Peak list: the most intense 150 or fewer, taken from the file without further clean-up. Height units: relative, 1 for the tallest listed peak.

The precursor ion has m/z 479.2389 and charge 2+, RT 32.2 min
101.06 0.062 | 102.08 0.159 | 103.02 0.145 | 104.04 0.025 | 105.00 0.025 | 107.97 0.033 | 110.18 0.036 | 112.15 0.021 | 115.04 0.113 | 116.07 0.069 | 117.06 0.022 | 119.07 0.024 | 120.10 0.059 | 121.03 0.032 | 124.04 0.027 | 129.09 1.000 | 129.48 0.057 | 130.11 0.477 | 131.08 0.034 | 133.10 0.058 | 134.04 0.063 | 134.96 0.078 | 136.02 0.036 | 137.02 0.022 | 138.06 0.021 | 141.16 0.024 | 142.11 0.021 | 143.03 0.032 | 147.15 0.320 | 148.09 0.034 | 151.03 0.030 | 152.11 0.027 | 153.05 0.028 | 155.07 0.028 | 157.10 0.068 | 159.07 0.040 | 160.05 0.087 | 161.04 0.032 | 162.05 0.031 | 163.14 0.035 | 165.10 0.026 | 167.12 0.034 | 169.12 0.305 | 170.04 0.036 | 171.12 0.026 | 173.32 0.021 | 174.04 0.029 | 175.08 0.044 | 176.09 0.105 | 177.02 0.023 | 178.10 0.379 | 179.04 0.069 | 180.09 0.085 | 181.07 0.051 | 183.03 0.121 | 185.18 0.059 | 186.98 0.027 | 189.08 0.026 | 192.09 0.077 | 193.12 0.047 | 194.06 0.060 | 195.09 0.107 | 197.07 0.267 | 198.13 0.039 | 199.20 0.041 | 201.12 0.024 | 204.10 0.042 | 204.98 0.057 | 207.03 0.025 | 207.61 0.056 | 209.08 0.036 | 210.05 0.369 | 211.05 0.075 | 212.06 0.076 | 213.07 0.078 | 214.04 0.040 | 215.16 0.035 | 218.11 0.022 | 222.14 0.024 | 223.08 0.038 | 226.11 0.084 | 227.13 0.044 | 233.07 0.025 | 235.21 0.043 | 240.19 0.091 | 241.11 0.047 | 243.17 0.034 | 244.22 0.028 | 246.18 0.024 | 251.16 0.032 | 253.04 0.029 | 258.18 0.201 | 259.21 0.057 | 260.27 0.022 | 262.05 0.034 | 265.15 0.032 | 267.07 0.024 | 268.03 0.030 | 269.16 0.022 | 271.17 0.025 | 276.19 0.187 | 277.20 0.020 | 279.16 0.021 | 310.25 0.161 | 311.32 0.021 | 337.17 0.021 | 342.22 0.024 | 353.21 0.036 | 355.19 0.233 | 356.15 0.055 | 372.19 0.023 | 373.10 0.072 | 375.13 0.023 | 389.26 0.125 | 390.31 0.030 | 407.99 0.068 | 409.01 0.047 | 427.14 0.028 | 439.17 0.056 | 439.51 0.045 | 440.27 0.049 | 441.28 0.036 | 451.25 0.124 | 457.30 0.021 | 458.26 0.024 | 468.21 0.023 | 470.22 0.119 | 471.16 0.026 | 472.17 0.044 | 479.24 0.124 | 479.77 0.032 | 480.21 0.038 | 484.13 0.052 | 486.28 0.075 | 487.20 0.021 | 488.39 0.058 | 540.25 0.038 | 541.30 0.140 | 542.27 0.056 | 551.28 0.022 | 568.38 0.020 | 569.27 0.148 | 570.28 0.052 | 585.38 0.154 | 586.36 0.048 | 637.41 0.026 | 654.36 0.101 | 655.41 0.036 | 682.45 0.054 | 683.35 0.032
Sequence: NIQYYEK, speculative, 35%; alternatively QVEMPPEK, speculative, 25%
Peak identities, taking the likeliest candidate:
y1	147.15
y2	276.19
y1-H2O	129.09
y2-H2O	258.18
b2-H2O	210.05
prec-H2O++	470.22

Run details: Proteolytic enzyme: trypsin. Which fragmentation method? HCD. Fragment m/z values are accurate only to about 0.5.